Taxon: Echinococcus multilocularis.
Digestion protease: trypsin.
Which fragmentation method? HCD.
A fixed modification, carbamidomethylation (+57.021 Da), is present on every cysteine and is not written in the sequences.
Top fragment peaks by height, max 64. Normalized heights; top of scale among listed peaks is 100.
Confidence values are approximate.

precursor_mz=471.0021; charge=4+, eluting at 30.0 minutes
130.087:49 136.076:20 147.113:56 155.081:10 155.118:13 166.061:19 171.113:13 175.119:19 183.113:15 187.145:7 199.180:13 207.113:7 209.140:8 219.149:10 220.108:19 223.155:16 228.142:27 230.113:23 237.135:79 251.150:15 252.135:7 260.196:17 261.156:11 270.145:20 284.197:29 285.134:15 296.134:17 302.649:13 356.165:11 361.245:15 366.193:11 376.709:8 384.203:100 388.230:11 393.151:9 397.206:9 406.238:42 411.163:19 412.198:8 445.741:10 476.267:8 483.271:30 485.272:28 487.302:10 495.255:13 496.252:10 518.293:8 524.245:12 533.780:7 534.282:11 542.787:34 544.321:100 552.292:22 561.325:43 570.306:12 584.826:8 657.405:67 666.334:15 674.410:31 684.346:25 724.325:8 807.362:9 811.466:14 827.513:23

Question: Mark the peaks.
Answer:
y1 +K: 147.113
y2 +L: 260.196
y3 +T: 361.245
y5 +AE: 561.325
y6 +I: 674.410
y7 +H: 811.466
y7++: 406.238
y9++ +GT: 485.272
y10++ +D: 542.787
b2 +VH: 237.135
b3 +F: 384.203
b4 +V: 483.271
b5 +S: 570.306
b6 +N: 684.346
y1-NH3: 130.087
y9-H2O++: 476.267
y10-H2O++: 533.780
b3-H2O: 366.193
b5-H2O: 552.292
b6-H2O: 666.334
a2: 209.140
int HI-CO: 223.155
int HI: 251.150
int HF: 285.134
int GTH: 296.134
int DGTH: 411.163

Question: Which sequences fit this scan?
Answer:
- VHFVSNIDGTHIAETLK (confidence 0.99)

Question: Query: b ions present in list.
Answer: b2, b3, b4, b5 and b6.

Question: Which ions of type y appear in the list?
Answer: y1, y2, y3, y5, y6, y7, y9 and y10.